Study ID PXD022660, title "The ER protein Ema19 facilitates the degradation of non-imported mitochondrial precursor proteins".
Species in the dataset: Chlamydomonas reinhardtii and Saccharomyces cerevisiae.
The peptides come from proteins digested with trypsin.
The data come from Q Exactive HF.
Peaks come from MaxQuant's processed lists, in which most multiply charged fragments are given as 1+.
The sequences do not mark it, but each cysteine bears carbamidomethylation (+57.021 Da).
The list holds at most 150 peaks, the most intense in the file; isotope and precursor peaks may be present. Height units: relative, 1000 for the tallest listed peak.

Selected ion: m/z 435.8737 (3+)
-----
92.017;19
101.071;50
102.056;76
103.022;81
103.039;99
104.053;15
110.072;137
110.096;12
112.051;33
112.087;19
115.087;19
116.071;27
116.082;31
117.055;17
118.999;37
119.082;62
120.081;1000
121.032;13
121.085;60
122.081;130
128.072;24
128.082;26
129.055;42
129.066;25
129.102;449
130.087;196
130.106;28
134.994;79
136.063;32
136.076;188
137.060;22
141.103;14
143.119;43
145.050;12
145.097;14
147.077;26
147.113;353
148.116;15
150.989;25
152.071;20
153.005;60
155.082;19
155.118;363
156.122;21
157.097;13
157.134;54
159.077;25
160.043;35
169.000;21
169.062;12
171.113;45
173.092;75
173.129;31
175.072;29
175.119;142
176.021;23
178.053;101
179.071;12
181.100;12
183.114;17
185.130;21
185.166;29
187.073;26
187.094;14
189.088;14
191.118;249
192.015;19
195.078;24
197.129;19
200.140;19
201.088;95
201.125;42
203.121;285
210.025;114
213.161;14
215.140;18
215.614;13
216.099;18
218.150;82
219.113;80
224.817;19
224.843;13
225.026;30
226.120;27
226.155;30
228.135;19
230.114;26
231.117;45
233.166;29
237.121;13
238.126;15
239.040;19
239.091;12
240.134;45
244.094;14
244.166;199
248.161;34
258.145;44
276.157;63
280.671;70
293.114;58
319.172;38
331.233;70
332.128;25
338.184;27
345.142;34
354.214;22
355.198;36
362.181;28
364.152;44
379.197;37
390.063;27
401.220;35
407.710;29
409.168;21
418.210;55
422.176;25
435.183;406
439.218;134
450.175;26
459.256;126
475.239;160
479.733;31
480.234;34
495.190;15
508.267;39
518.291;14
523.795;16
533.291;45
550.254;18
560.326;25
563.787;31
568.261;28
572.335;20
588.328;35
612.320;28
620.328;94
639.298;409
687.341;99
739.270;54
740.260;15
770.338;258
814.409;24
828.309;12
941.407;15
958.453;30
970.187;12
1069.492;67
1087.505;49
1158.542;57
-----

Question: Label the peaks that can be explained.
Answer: imm. E 102.056; imm. H 110.072; imm. F 120.081; imm. F isotope 121.085; y1-H2O 129.102; y1-NH3 130.087; y1-H2O isotope 130.106; y1 147.113; y1 isotope 148.116; a2 191.118; y2-H2O 200.140; y2-NH3 201.125; y2 218.150; b2 219.113; y5-H2O^2+ 258.145; y3 331.233; internal AEGS 345.142; y7^2+ 379.197; y8^2+ 407.710; y10^2+ 479.733; y10^2+ isotope 480.234; y5 533.291; y6 620.328; y8 814.409; y10 958.453; y11-H2O 1069.492; y11 1087.505; y12 1158.542

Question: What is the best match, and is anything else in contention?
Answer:
1. FAEGSGHSSDLAK (0.99)

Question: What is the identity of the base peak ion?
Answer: Ion: imm. F. m/z: 120.081. Corresponds to the immonium ion of phenylalanine.

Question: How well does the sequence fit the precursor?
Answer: Using the theoretical m/z of 435.8738, one obtains an error of -0.3 ppm.

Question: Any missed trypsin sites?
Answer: No.

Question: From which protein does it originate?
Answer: Nitrosoguanidine resistance protein SNG1 (SNG1, P46950, Saccharomyces cerevisiae), residues 38 to 50.